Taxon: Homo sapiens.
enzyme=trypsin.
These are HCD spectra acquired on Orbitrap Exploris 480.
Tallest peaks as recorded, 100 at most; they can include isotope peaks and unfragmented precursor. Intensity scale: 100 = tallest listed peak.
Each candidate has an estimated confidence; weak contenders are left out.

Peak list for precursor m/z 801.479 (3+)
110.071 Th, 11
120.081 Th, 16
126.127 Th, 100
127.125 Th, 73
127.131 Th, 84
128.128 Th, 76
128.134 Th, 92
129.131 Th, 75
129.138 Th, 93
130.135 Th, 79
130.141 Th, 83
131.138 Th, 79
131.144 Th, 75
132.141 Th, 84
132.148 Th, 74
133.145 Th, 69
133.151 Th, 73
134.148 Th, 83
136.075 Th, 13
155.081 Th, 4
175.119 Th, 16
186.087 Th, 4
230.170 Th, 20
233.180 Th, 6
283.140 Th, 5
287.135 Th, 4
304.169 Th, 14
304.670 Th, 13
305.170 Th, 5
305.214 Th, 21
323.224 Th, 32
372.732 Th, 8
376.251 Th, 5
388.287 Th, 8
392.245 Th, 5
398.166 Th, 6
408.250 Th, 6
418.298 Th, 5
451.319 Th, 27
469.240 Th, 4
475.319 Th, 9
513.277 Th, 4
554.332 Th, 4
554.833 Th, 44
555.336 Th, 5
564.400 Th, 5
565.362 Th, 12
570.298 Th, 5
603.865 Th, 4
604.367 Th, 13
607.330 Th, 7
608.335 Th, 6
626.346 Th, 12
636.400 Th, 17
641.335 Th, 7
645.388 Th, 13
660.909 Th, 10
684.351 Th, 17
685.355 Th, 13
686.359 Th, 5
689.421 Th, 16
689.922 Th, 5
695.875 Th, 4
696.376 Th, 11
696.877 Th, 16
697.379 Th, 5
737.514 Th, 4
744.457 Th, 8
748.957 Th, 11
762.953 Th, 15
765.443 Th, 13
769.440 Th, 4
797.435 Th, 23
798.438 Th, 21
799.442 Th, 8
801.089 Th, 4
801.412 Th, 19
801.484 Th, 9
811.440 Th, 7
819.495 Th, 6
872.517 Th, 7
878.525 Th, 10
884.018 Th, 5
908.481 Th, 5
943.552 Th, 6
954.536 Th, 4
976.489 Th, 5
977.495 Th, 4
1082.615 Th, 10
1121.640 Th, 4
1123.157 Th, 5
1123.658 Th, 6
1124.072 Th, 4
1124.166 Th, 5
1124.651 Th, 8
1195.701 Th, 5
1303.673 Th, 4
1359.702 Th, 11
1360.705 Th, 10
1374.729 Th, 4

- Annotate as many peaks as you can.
  - Imm-F, 120.081
- reporter ion, 126.127
- reporter ion, 127.125
- reporter ion, 127.131
- reporter ion, 128.128
- reporter ion, 128.134
- reporter ion, 129.131
- reporter ion, 129.138
- reporter ion, 130.135
- reporter ion, 130.141
- reporter ion, 131.138
- reporter ion, 131.144
- reporter ion, 132.141
- reporter ion, 132.148
- reporter ion, 133.145
- reporter ion, 133.151
- reporter ion, 134.148
- intact tag, 305.214
- y1, 451.319
- b4 2+, 554.833
- b4 2+ isotope, 555.336
- y2, 565.362
- b5 2+, 604.367
- y3, 636.400
- b6 2+, 660.909
- b7 2+, 689.421
- b7 2+ isotope, 689.922
- b1, 737.514
- b8 2+, 762.953
- y4, 765.443
- b9 2+, 819.495
- y5, 878.525
- b10 2+, 884.018
- y7, 1082.615
- y8, 1195.701

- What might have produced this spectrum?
  (tmtpro)-K(tmtpro)QQDVLGFLEANK(tmtpro)
Assignment confidence: confident
Other candidates: none